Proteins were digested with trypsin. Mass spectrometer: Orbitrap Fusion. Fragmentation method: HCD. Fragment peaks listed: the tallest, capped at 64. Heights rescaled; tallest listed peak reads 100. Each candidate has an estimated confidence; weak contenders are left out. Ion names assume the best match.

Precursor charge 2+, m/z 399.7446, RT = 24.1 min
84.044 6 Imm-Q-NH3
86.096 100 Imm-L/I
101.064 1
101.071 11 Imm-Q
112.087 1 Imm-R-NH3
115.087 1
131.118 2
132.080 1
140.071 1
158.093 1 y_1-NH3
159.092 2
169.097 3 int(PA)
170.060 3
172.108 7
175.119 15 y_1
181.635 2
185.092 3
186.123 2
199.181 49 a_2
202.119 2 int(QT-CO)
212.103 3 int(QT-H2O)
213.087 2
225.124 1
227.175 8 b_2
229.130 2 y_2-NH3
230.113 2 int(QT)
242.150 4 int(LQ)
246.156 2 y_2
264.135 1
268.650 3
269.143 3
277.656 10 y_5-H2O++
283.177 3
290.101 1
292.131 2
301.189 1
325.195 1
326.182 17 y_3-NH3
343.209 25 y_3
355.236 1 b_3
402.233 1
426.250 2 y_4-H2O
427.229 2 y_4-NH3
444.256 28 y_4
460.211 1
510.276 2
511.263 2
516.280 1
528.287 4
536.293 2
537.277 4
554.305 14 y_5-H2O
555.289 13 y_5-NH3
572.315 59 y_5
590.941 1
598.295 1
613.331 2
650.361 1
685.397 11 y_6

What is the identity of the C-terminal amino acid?
R, arginine.

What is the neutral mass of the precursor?
Applying (m/z − 1.00728) × 2 yields 797.475 Da.

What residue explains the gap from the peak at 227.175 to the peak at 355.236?
Between the peaks lies a gap of 128.061, matching glutamine (Q), for which the residue mass is 128.059.

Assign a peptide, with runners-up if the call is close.
* LLQTPAR	secure, 99%

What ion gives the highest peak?
You are looking at Imm-L/I at m/z 86.096, which corresponds to the immonium ion of leucine or isoleucine.